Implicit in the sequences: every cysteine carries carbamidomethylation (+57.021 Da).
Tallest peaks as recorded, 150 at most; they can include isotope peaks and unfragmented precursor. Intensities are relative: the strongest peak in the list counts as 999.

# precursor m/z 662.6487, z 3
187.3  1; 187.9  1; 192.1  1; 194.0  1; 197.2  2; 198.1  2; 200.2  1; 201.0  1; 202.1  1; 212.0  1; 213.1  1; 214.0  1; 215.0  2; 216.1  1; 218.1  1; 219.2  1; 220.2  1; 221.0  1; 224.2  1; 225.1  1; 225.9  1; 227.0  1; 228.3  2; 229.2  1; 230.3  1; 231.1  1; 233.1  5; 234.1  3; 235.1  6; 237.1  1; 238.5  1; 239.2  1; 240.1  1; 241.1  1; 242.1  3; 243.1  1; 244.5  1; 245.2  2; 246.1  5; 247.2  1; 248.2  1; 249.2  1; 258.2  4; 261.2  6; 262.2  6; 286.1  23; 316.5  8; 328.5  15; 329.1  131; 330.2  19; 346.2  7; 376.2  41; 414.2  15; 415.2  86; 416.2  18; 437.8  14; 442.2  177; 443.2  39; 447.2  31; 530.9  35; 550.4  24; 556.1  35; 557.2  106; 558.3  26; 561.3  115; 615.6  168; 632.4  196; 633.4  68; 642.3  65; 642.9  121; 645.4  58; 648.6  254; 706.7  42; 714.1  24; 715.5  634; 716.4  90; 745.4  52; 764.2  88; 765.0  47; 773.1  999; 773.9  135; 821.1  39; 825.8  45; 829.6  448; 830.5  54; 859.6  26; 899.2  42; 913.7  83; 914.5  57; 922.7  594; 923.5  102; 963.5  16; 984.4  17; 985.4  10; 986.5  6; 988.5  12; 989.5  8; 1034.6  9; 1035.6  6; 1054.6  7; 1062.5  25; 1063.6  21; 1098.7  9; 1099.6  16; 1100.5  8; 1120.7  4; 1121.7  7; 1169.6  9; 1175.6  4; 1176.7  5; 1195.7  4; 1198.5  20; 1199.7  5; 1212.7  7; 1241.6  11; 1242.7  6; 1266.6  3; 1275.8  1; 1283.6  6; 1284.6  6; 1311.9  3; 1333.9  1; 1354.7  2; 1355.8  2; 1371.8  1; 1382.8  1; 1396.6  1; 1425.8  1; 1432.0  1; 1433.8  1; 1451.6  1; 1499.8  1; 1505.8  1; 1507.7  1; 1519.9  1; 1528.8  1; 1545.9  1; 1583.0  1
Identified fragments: 376.2 [y(3) +NSR] | 447.2 [y(4) +A] | 561.3 [y(5) +N] | 632.4 [y(6) +A] | 745.4 [y(7) +I] | 715.5 [y(13)(2+)] | 773.1 [y(14)(2+) +D] | 829.6 [y(15)(2+) +L] | 922.7 [y(16)(2+) +W] | 329.1 [b(2) +(+43.01)-VW] | 442.2 [b(3) +L] | 557.2 [b(4) +D] | 913.7 [y(16)-18(2+)] | 764.2 [y(14)-18(2+) or y(14)-17(2+)] | 443.2 [b(3) iso1] | 558.3 [b(4) iso1] | 633.4 [y(6) iso1]
Ranked matches:
- (+43.01)-VWLDPNETNEIANANSR: 0.85
Modified residues: carbamylation on the N-terminus; Precursor mass error: +0.2 ppm; Share of listed intensity explained: 65%; Backbone bonds with an ion: 9 of 16; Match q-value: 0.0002; Organism: Homo sapiens

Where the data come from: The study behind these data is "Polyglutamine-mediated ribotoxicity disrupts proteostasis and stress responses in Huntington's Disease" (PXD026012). The study's record names Homo sapiens and Mus musculus. Conditions of this sample: method: CID, ion trap MS/MS peak list (MaxQuant). Digestion was done with trypsin. Fragments were measured at unit resolution, so match them within 0.5 m/z.